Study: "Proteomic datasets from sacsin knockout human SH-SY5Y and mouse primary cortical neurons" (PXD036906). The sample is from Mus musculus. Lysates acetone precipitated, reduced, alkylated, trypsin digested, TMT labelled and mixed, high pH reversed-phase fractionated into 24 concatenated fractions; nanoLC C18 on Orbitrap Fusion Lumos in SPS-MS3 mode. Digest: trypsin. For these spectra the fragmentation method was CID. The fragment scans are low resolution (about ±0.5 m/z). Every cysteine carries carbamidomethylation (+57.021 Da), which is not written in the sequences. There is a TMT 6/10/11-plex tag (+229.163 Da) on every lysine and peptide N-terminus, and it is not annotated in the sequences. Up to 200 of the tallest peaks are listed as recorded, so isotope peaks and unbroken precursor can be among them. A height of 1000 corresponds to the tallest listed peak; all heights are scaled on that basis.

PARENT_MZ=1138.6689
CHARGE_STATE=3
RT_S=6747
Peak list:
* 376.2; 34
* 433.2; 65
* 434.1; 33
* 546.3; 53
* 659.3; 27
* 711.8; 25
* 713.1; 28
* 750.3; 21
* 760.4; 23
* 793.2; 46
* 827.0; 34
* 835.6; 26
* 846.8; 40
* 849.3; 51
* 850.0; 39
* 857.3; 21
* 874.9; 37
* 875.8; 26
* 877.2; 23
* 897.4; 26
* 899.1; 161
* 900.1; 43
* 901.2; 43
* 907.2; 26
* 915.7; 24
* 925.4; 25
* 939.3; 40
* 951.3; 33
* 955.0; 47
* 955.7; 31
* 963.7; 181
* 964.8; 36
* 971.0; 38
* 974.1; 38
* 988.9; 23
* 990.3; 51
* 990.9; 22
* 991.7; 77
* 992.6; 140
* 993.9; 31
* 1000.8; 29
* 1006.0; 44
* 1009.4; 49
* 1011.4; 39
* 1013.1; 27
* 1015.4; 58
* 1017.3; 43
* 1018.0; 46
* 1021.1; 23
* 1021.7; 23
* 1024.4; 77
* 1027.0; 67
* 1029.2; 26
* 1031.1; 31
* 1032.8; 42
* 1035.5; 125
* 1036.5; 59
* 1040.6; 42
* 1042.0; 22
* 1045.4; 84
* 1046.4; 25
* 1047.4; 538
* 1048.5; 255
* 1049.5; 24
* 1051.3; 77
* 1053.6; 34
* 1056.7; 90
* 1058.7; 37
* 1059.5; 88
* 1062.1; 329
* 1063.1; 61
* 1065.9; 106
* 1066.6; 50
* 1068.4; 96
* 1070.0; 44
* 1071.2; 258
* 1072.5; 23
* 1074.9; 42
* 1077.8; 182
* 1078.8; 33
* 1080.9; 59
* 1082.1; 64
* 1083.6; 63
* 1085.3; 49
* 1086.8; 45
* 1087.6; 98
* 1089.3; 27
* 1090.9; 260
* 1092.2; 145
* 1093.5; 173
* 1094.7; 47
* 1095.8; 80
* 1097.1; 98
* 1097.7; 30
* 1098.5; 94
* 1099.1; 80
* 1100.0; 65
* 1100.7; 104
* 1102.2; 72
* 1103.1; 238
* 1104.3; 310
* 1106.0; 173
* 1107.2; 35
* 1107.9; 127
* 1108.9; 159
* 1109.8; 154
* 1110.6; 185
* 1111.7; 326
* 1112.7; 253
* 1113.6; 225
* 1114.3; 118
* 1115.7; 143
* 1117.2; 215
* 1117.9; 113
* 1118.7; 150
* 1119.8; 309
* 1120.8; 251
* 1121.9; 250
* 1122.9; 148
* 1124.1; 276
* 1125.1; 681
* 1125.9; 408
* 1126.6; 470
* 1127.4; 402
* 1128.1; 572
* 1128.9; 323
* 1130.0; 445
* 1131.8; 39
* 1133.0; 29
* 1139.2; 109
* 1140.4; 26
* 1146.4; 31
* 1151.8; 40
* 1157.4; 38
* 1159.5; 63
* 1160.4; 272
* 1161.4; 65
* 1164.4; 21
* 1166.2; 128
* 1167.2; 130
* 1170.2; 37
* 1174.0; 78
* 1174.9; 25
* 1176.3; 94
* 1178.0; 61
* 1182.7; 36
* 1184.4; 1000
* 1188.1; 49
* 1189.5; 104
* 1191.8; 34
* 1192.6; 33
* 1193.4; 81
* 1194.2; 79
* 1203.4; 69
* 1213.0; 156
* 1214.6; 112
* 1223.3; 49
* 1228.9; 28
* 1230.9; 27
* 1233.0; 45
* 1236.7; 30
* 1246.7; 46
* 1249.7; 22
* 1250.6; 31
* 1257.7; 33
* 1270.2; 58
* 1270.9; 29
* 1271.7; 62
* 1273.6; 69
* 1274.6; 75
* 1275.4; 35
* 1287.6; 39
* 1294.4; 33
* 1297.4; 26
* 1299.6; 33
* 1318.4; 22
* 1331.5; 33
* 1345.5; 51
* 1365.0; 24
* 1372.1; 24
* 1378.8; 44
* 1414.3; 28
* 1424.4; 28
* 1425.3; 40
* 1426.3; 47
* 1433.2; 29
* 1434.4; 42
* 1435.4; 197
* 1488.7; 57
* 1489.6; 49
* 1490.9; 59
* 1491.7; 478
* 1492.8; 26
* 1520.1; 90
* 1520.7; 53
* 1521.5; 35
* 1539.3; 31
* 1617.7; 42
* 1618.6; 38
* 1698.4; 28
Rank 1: KLPLTTLAQCLVEGSAILGDDTLLGK
ID confidence: very strong, 99%
Mods: only the fixed ones | Formula: C144[13C]12H268N33[15N]3O45S | Theoretical neutral mass: 3412.9824 Da | Precursor mass error: +0.7 ppm | Share of listed intensity explained: 27% | Protein match: Rho GTPase-activating protein 44 (Arhgap44, Q5SSM3) | Protein positions: 68-93 | Precursor neutral mass: 3412.985 Da | Residues the ladder does not order: K1-A8, Q9-V12
Fragment matches: 376.2 = y1, 433.2 = y2, 546.3 = y3, 659.3 = y4, 760.4 = y5, 899.1 = b12++, 963.7 = b13++, 992.6 = b14++, 1035.5 = b15++, 1047.4 = y8, 1048.5 = y8 13C, 1059.5 = y18++, 1062.1 = b16-H2O++, 1071.2 = b16++, 1118.7 = b17-H2O++, 1128.1 = b17++, 1160.4 = y9, 1161.4 = y9 13C, 1184.4 = b18++, 1213.0 = b19++, 1273.6 = y10, 1488.7 = y13, 1489.6 = y13 13C, 1491.7 = b24++, 1520.1 = b25++